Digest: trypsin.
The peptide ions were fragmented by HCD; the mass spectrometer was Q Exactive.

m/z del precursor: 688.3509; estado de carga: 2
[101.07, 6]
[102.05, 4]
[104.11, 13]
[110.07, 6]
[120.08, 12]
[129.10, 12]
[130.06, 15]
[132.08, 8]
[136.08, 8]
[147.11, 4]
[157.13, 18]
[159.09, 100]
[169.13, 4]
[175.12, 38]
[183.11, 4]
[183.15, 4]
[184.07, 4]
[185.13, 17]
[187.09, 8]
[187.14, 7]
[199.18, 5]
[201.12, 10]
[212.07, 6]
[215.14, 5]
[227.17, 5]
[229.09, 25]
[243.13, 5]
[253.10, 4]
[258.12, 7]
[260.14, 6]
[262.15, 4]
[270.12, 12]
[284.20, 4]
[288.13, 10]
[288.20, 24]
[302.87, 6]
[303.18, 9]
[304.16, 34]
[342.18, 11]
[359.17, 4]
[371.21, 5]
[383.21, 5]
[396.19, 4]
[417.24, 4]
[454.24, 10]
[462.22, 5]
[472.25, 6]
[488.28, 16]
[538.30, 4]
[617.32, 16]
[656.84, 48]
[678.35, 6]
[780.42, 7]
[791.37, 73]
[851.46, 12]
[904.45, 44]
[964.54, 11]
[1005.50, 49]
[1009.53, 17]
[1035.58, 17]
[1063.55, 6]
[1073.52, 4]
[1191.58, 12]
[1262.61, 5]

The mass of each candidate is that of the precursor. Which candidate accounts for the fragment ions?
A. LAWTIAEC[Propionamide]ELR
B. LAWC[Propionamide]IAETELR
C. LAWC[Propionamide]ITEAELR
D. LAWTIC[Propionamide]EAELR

LAWTIC[Propionamide]EAELR, labeled D. Matched b and y ions by option: 12 for A, 8 for B, 10 for C and 14 for D.

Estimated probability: 90%
Fragment assignments: 175.12 -> y1 +R, 288.20 -> y2 +L, 417.24 -> y3 +E, 488.28 -> y4 +A, 617.32 -> y5 +E, 791.37 -> y6 +C[Propionamide], 396.19 -> y6 2+, 904.45 -> y7 +I, 1005.50 -> y8 +T, 1191.58 -> y9 +W, 1262.61 -> y10 +A, 185.13 -> b2 +LA, 371.21 -> b3 +W, 472.25 -> b4 +T, 454.24 -> b4-H2O, 157.13 -> a2, 187.14 -> internal-TI-CO, 215.14 -> internal-TI, 243.13 -> internal-EL, 258.12 -> internal-AW, 260.14 -> internal-WT-CO, 270.12 -> internal-WT-H2O, 288.13 -> internal-WT, 359.17 -> internal-AWT, 102.05 -> imm E, 159.09 -> imm W